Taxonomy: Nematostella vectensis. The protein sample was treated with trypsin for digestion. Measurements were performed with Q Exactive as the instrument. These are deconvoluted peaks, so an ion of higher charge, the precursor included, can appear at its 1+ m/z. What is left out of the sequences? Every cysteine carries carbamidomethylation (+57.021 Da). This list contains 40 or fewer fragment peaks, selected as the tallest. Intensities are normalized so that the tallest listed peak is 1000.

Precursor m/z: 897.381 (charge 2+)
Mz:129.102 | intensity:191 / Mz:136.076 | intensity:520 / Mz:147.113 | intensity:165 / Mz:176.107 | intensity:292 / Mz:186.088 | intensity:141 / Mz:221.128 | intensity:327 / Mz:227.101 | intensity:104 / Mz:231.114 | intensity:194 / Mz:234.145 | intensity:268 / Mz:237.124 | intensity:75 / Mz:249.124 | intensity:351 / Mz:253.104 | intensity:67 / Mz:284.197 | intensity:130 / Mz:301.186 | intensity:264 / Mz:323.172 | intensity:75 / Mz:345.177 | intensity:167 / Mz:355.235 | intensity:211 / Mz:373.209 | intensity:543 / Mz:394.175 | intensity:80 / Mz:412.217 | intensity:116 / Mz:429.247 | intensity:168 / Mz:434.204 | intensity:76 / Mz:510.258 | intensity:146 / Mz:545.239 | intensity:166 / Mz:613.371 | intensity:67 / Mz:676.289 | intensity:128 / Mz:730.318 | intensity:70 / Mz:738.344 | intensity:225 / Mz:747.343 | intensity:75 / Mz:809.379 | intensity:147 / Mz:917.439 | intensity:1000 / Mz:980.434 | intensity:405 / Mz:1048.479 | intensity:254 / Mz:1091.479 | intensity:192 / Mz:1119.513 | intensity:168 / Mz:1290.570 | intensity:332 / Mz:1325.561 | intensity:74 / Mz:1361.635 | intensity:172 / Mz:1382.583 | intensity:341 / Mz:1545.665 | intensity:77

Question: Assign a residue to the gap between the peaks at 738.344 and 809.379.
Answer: The peaks are 71.035 apart, matching alanine (A) with residue mass 71.037.

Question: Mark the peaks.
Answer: y1 (147.113), y2 (234.145), y4 (510.258), y6 (738.344), y7 (809.379), y9 (980.434), y12 (1325.561), y13 (1382.583), y14 (1545.665), b2 (249.124), y1-H2O (129.102), y3-H2O (345.177), y10-NH3 (1091.479), b2-H2O (231.114), b3-H2O (394.175), a2 (221.128), internal QG (186.088), imm. Y (136.076)

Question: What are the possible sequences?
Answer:
#1 FTYGGCQGNANNFESK, 0.99